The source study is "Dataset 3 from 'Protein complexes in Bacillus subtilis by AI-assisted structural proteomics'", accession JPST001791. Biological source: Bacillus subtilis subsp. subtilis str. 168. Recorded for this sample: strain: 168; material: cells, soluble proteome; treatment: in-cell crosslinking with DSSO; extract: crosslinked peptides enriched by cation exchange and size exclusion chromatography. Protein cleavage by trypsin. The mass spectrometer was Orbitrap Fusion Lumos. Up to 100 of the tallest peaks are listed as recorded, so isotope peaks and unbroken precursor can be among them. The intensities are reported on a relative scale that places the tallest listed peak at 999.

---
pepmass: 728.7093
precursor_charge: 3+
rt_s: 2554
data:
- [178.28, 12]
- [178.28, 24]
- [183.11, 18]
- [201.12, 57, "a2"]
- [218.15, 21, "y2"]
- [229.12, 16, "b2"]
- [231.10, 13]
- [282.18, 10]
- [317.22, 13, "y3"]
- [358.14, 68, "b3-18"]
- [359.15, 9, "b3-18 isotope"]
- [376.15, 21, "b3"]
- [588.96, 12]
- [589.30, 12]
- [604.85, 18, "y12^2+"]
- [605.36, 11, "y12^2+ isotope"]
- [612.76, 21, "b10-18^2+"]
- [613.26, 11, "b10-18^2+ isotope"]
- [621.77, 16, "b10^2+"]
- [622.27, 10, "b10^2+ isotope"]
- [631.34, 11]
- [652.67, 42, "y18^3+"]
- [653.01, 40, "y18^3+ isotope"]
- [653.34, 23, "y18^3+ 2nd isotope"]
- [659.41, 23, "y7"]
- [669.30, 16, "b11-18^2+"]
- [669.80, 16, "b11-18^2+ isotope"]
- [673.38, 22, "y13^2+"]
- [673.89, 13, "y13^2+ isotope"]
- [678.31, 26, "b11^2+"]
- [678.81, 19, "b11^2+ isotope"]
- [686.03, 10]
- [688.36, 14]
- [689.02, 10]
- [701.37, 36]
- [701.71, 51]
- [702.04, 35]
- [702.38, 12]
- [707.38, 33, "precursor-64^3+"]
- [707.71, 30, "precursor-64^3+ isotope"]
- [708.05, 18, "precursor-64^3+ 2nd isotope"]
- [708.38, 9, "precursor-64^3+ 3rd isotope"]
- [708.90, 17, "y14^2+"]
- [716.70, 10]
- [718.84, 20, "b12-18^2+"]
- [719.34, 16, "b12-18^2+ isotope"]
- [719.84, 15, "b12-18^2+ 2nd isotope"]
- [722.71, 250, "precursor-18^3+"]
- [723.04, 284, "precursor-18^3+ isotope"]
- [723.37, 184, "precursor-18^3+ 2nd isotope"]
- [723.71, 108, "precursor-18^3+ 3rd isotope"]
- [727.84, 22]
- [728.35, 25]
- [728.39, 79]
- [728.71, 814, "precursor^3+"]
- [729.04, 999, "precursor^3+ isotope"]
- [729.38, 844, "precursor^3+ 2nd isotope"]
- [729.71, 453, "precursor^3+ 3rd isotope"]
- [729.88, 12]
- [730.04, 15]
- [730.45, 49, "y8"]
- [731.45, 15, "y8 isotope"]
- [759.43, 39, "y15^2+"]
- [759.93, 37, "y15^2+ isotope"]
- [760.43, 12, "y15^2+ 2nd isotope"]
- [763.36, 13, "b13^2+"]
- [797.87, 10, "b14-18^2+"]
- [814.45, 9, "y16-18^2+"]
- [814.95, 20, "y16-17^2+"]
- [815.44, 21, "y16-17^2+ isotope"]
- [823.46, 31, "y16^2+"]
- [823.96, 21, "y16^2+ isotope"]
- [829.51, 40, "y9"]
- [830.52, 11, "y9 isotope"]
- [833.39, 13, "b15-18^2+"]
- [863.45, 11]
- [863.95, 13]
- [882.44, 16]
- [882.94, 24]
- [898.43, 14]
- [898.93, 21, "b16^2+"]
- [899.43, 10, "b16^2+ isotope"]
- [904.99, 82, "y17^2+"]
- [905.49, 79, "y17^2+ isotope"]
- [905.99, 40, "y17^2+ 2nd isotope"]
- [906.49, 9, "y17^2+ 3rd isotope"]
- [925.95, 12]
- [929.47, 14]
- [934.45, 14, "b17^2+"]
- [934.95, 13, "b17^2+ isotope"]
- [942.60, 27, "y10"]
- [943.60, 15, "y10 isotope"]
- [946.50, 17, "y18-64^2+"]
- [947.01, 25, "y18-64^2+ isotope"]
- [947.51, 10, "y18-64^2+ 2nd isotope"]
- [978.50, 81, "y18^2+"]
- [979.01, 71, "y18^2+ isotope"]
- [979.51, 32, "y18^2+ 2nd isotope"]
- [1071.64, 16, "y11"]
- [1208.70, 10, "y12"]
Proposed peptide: EVM[Oxidation]YQTAHHELVASALAVAK [high, 99%]
Mods: oxidation on M3
Formula: C96H154N26O30S
Calculated monoisotopic mass: 2183.1045 Da
Precursor mass error: +0.7 ppm
Neutral mass: 2183.106 Da
Order not fixed by the main ion series: E1-V2, S14-L16, A19-K20